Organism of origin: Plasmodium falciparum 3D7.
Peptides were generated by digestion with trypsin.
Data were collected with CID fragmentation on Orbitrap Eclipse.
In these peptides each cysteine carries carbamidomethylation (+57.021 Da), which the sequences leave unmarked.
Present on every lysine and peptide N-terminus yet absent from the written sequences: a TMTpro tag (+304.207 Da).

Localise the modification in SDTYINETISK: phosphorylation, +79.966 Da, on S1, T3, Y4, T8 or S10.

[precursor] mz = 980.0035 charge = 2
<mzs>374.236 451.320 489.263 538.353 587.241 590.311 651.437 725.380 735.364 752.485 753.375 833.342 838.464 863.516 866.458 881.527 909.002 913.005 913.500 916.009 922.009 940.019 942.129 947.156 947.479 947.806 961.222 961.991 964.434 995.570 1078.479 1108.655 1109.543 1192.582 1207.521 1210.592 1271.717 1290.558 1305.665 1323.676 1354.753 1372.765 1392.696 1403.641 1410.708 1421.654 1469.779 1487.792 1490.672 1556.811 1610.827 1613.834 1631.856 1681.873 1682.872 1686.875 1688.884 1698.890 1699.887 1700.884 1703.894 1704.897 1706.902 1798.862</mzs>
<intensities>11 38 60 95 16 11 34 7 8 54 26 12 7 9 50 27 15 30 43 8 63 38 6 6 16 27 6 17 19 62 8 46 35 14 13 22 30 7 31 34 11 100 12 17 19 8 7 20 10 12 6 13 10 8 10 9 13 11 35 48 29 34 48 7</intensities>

It is S1, and not T3, that fits b2 at 587.241, y9 at 1372.765 and y10 at 1487.792. For y8 at 1271.717, y9 at 1372.765 and y10 at 1487.792, S1 gives a match and placement on Y4 gives none. What is seen for y4 at 752.485, y6 at 995.570 and y9 at 1372.765 fits S1 and does not fit T8. The modification sits at S1, so the peptide is S(+79.97)DTYINETISK.

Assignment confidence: 0.99
Interpreted peaks: 451.320 [y1] | 489.263 [b2-H3PO4] | 538.353 [y2] | 587.241 [b2] | 590.311 [b3-H3PO4] | 651.437 [y3] | 752.485 [y4] | 753.375 [b4-H3PO4] | 833.342 [b4-H2O] | 863.516 [y5-H2O] | 866.458 [b5-H3PO4] | 881.527 [y5] | 964.434 [b5] | 995.570 [y6] | 1078.479 [b6] | 1108.655 [y7] | 1109.543 [b7-H3PO4] | 1207.521 [b7] | 1210.592 [b8-H3PO4] | 1271.717 [y8] | 1290.558 [b8-H2O] | 1323.676 [b9-H3PO4] | 1354.753 [y9-H2O] | 1372.765 [y9] | 1403.641 [b9-H2O] | 1410.708 [b10-H3PO4] | 1421.654 [b9] | 1469.779 [y10-H2O] | 1487.792 [y10] | 1490.672 [b10-H2O]